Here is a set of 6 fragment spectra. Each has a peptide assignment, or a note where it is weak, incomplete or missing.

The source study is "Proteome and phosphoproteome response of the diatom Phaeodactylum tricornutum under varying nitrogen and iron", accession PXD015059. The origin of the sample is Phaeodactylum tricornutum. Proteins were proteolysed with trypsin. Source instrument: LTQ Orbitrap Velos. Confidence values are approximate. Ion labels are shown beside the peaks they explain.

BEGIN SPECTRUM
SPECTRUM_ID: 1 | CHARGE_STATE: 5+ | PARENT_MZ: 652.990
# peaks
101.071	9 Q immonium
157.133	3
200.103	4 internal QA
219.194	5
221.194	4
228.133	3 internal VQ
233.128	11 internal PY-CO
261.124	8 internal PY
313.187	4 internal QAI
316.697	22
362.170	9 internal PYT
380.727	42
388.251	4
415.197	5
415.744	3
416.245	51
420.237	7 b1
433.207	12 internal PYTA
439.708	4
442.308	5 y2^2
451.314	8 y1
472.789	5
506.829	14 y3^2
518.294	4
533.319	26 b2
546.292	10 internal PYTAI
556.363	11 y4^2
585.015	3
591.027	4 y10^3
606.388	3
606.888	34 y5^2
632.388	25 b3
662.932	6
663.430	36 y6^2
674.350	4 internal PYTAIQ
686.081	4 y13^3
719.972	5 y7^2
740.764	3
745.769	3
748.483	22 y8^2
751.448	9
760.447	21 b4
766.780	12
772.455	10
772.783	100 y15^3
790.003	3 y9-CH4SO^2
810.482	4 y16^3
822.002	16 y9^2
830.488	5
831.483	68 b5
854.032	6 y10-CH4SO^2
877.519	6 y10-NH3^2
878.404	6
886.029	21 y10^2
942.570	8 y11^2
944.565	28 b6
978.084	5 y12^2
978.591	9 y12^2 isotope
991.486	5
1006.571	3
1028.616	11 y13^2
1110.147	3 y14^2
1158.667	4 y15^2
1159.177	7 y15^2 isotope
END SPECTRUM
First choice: [+304.2054]-DLVQAIPYTAIQM[+15.9949]GLLTVEK[+304.2054]K[+304.2054] via the M+1 peak (prob. 99%)
Formula: C127[13C]21H251N34[15N]3O41S
Share of listed intensity explained: 73%
Backbone bonds with an ion: 20 of 20
Residues the ladder does not order: none

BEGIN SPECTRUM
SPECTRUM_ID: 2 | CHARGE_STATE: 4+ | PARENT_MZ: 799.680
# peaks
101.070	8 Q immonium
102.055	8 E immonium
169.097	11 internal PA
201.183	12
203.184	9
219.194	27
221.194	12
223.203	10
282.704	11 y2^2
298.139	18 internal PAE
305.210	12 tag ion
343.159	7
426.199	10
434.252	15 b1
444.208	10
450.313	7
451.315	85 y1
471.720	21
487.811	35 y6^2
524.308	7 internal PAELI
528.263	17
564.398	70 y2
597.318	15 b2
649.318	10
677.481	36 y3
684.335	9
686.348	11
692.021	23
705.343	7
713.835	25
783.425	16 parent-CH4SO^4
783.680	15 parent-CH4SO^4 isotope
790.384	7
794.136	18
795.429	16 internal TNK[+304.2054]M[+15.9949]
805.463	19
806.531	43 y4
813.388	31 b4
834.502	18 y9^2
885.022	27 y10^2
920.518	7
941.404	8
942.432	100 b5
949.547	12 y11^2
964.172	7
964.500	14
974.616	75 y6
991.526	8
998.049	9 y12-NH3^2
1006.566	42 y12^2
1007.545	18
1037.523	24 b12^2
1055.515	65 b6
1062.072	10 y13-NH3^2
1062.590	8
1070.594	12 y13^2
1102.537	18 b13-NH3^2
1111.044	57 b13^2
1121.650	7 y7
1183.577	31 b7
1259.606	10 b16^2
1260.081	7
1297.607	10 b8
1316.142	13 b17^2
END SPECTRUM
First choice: [+304.2054]-EYSEEIQNETNK[+304.2054]M[+15.9949]PAELIK[+304.2054] via the M+1 peak (prob. 99%)
Formula: C118[13C]21H228N33[15N]3O46S
Share of listed intensity explained: 74%
Backbone bonds with an ion: 15 of 18
Residues the ladder does not order: S3-E4, N11-K12, P14-A15

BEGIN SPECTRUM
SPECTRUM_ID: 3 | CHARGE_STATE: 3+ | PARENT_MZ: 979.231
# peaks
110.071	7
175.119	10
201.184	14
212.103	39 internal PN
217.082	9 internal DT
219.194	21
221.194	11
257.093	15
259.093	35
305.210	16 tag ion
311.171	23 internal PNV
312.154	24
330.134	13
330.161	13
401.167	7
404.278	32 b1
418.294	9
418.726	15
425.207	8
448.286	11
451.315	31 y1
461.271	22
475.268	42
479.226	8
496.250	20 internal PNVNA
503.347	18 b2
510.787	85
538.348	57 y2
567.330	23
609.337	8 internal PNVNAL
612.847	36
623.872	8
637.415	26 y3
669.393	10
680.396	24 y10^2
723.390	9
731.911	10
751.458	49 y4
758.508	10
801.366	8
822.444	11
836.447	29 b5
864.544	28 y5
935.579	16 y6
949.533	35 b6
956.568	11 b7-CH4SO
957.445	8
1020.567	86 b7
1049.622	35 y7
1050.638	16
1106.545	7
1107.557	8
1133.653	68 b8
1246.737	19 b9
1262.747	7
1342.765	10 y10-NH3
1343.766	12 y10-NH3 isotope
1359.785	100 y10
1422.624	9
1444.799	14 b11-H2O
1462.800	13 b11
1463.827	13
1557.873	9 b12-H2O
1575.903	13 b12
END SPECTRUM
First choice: [+304.2054]-VVGM[+15.9949]EIALLDTLPNVNALNVSK[+304.2054] via the M+1 peak (prob. 99%)
Formula: C116[13C]14H224N32[15N]2O39S
Share of listed intensity explained: 60%
Backbone bonds with an ion: 16 of 21
Residues the ladder does not order: G3-E5, D10-T11, P13-V15

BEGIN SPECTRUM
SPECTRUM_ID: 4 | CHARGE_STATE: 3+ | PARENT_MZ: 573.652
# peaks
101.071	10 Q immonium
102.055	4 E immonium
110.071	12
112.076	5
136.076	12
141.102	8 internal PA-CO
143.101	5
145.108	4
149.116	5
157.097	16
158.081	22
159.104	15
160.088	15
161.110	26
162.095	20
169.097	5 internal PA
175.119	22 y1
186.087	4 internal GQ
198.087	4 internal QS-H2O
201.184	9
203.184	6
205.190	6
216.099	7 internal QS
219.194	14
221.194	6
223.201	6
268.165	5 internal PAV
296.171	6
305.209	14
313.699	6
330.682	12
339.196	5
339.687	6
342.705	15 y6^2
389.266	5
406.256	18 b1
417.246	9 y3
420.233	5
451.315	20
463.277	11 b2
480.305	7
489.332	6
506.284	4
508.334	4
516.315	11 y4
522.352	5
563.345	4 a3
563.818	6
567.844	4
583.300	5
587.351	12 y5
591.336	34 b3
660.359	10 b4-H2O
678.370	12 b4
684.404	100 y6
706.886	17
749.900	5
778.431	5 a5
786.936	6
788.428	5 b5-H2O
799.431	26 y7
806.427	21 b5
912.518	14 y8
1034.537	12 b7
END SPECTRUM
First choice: [+304.2054]-TGQSQLDPAVIER via the M+1 peak (prob. 99%)
Formula: C66[13C]7H124N21[15N]O25
Share of listed intensity explained: 52%
Backbone bonds with an ion: 11 of 12
Residues the ladder does not order: I11-E12

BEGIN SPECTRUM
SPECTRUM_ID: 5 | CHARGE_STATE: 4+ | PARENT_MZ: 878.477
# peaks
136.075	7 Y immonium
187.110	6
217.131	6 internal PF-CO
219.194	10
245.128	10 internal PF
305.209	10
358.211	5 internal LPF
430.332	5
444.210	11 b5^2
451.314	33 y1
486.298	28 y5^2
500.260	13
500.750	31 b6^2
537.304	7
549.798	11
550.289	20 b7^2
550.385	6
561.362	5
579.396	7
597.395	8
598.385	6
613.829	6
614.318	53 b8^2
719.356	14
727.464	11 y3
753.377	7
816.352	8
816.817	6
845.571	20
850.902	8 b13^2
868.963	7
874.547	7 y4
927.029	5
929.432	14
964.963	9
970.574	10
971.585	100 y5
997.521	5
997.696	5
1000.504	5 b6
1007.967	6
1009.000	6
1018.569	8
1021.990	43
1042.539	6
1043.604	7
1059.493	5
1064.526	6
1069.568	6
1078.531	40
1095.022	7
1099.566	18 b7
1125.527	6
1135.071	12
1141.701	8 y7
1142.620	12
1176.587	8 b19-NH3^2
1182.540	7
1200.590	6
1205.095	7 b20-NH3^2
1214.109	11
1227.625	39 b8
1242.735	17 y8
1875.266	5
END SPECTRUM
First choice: [+304.2054]-HDSQN[+0.9840]LVQPGFDGLNNLITGLPFLYK[+304.2054] via the M+1 peak (prob. 75%) / [+304.2054]-HDSQ[+0.9840]NLVQPGFDGLNNLITGLPFLYK[+304.2054] via the M+1 peak (prob. 15%)

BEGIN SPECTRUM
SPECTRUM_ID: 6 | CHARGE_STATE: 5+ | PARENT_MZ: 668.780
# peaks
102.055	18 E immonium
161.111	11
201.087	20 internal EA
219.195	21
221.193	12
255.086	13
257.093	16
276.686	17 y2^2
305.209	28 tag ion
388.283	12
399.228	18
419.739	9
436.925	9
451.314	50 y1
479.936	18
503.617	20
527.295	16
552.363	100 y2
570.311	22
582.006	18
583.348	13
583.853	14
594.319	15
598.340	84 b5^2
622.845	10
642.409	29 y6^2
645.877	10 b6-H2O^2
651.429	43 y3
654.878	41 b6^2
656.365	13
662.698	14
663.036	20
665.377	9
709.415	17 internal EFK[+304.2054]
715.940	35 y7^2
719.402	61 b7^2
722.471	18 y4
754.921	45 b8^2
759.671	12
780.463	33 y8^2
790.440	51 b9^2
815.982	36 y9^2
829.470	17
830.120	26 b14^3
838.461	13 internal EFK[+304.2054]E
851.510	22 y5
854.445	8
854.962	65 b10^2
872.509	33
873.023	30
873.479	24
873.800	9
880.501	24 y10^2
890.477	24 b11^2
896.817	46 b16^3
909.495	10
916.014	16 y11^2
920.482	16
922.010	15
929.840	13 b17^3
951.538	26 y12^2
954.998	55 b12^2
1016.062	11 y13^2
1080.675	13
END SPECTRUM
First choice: [+304.2054]-AEEEK[+304.2054]LEAAEAEFK[+304.2054]EAVTK[+304.2054] via the M+1 peak (prob. 99%)
Formula: C120[13C]28H244N34[15N]4O47
Share of listed intensity explained: 68%
Backbone bonds with an ion: 14 of 18
Residues the ladder does not order: A1-K5